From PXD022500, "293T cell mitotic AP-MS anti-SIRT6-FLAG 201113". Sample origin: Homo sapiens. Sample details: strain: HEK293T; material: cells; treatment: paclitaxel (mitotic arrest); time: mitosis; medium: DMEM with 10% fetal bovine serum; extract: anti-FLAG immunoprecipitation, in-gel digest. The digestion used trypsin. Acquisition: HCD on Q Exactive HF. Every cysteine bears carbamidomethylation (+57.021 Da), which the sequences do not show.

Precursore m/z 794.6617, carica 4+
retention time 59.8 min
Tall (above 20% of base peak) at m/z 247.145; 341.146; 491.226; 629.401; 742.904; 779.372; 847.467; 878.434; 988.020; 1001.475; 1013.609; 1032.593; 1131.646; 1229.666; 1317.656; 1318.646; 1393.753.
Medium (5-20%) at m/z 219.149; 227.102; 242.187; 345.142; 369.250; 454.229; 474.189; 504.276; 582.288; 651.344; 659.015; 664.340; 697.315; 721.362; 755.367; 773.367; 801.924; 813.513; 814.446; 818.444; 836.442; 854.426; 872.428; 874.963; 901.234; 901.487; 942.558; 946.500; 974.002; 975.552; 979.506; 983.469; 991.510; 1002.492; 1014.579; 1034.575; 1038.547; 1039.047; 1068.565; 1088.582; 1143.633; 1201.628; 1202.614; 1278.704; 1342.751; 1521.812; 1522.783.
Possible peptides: {"IVSGEAESVEVTPENLQDFVGKPVFTVER": "firm, 99%"}
Modifications: none
Elemental formula: C141H223N35O48
Calculated mass: 3174.6085 Da
Precursor mass error: +2.9 ppm
Backbone bonds with an ion: 15 of 28
Species: Homo sapiens
Observed mass: 3174.618 Da
Residues whose order the peaks leave open: I1-S8, P13-E14, N15-L16, P23-V24, T26-R29
Annotation: y4 (504.276); y5 (651.344); y7 (847.467); y8 (975.552); y9 (1032.593); y10 (1131.646); y11 (1278.704); y12 (1393.753); y13 (1521.812); y15++ (874.963); y17++ (988.020); y17+++ (659.015); y18++ (1038.547); b8 (773.367); b9 (872.428); b10 (1001.475); y9-H2O (1014.579); y17-NH3++ (979.506); y28-H2O++ (1522.783); b8-H2O (755.367); b9-H2O (854.426); b10-H2O (983.469); internal FV-CO (219.149); internal PE (227.102); internal FV (247.145); internal PEN (341.146); internal SGEA (345.142); internal PENL (454.229); internal PENLQ (582.288); internal PENLQD (697.315); y18++ M+1 (1039.047)